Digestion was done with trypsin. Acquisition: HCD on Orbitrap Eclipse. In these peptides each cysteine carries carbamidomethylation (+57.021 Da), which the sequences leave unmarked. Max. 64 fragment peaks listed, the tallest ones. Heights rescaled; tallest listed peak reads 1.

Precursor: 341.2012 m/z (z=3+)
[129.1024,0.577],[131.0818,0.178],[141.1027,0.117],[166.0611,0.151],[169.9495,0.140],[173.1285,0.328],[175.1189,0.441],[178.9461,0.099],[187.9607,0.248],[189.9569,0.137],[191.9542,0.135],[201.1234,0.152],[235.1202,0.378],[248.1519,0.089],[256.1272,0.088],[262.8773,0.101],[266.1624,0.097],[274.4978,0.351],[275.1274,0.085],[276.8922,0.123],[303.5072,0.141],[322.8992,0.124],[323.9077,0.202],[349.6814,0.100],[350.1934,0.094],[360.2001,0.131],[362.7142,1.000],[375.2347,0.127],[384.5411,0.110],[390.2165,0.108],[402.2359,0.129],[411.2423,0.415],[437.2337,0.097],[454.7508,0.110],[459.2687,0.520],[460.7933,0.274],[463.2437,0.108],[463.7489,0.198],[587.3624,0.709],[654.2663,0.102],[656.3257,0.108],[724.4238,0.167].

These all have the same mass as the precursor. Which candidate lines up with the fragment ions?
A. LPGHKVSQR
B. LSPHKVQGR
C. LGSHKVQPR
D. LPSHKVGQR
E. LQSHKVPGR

LSPHKVQGR, listed as B.

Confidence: 0.99
Labelled peaks:
y1: 175.1189
y3: 360.2001
y4: 459.2687
y5: 587.3624
y6: 724.4238
y6²⁺: 362.7142
y7²⁺: 411.2423
y7³⁺: 274.4978
y8²⁺: 454.7508
y8³⁺: 303.5072
b2: 201.1234
a2: 173.1285
int. PH: 235.1202
int. HK: 266.1624